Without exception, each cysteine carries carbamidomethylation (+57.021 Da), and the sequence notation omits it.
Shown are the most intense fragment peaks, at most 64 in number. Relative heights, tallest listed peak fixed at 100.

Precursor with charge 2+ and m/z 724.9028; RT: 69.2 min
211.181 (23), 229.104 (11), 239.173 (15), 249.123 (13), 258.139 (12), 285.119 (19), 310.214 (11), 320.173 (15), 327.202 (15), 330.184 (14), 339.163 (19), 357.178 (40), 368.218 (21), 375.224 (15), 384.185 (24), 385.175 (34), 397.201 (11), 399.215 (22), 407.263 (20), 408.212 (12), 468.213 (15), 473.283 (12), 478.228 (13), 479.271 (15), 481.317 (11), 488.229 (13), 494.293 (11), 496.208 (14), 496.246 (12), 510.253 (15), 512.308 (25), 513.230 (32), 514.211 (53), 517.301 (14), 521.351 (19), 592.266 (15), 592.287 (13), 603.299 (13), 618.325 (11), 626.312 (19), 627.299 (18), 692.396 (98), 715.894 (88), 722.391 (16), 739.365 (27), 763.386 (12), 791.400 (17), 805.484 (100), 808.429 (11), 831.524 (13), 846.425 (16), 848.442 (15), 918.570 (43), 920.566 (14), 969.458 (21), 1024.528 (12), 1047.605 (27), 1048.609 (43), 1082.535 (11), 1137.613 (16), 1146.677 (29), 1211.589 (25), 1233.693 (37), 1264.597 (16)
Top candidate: QSSVELLGDLLFK
Probability correct: 99%
Modified residues: none
Formula: C66H109N15O21
Calculated mass: 1447.7922 Da
Matched intensity: 47%
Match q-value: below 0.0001
Neutral mass: 1447.791 Da
Stretches of unproven order: Q1-S2, G8-L10, L11-K13
Annotated peaks: 285.12 = b3-H2O, 384.19 = b4-H2O, 385.18 = b4-NH3, 407.26 = y3, 513.23 = b5-H2O, 514.21 = b5-NH3, 626.31 = b6-H2O, 627.30 = b6-NH3, 692.40 = y6, 715.89 = parent-H2O²⁺, 805.48 = y7, 918.57 = y8, 1024.53 = b10-H2O, 1047.61 = y9, 1137.61 = b11-H2O, 1146.68 = y10, 1233.69 = y11

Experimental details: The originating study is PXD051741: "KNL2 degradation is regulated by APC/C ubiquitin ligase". This sample is of Arabidopsis thaliana origin. Experimental condition: extract: IgG bead affinity purification, in-gel tryptic digest. Cleavage enzyme: trypsin. MS instrument: maXis.